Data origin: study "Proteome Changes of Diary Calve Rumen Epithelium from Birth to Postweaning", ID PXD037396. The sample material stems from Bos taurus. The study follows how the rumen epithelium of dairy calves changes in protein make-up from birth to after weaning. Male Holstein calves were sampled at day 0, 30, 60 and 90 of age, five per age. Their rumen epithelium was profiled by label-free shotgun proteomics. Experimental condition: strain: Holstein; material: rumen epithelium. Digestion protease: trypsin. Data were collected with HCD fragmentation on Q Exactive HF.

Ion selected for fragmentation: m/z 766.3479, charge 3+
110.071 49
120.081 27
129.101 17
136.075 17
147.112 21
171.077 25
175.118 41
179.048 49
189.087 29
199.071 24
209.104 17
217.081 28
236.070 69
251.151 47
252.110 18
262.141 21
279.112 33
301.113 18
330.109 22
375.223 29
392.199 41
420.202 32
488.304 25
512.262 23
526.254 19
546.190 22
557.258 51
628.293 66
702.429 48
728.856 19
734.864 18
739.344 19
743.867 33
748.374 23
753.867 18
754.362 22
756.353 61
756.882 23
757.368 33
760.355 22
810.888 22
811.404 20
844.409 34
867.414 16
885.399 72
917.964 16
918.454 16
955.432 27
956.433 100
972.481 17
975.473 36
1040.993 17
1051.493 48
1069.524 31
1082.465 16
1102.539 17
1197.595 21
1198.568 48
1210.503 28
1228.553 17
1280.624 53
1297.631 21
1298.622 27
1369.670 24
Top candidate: ESMDTINHATQLAEQAHNMR
Confidence: very strong
Theoretical neutral mass: 2296.0325 Da
Precursor error: -4.6 ppm
Intensity explained: 55%
Backbone bonds with an ion: 17 of 19
From protein: Laminin subunit alpha-4 (LAMA4, A0A3Q1N9E9)
Residues: 373-392
Residues whose order the peaks leave open: E1-S2, N18-M19
Identified fragments: immonium H = 110.071; y1 = 175.118; a2 = 189.087; b2-H2O = 199.071; int HA = 209.104; b2 = 217.081; int NH = 252.110; b3-H2O = 330.109; y3 = 420.202; y9-H2O++ = 526.254; b5-H2O = 546.190; y4 = 557.258; y5 = 628.293; y6-NH3 = 739.344; y13++ = 753.867; y13++ M+1 = 754.362; y6 = 756.353; parent-H2O+++ = 760.355; y14++ = 810.888; y15++ = 867.414; y7 = 885.399; y16++ = 917.964; y8 = 956.433; y17++ = 975.473; y18++ = 1040.993; y9-H2O = 1051.493; y9 = 1069.524; b10-H2O = 1082.465; y10 = 1197.595; b11-H2O = 1210.503; y11-H2O = 1280.624; y11 = 1298.622; y12 = 1369.670